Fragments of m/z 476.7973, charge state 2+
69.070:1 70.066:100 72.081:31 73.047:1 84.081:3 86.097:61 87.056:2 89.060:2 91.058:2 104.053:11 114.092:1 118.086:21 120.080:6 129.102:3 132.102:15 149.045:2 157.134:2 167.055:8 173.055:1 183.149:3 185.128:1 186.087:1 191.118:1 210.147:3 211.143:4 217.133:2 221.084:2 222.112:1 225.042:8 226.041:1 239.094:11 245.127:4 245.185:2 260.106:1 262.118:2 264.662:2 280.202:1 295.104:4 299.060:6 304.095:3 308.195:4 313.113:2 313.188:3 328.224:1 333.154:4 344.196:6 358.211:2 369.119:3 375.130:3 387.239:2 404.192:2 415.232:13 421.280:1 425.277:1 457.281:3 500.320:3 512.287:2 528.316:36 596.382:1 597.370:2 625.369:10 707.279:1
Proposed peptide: IPFVAPPLV (strong, 90%) or PFLLGPPLV (very weak, 5%)
The fragments do not clearly separate these candidates.
PTMs: none
Formula: C49H77N9O10
Share of listed intensity explained: 72%
Bonds covered: 6 of 8
From protein: Transmembrane protein 69 (TMEM69, Q5SWH9)
Protein's organism: Homo sapiens
Observed mass: 951.580 Da
Peak identities for the first candidate:
mz,ion
70.066,Imm-P
72.081,Imm-V
86.097,Imm-L/I
118.086,y(1)
120.080,Imm-F
183.149,a(2)
211.143,b(2)
217.133,internal-PF-CO
245.127,internal-PF
308.195,internal-PPL
328.224,y(3)
344.196,internal-PFV
358.211,b(3)
415.232,internal-PFVA
425.277,y(4)
457.281,b(4)
500.320,a(5)
512.287,internal-PFVAP
528.316,b(5)
597.370,a(6)
625.369,b(6)

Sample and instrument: Sample from Homo sapiens. Conditions of this sample: material: kidney tumour tissue; clinical group: renal cell carcinoma; extract: HLA class I immunopeptides (W6/32 immunoprecipitation); fraction: 8. No protease step here; the peptides were measured undigested. For these measurements the instrument was Q Exactive HF.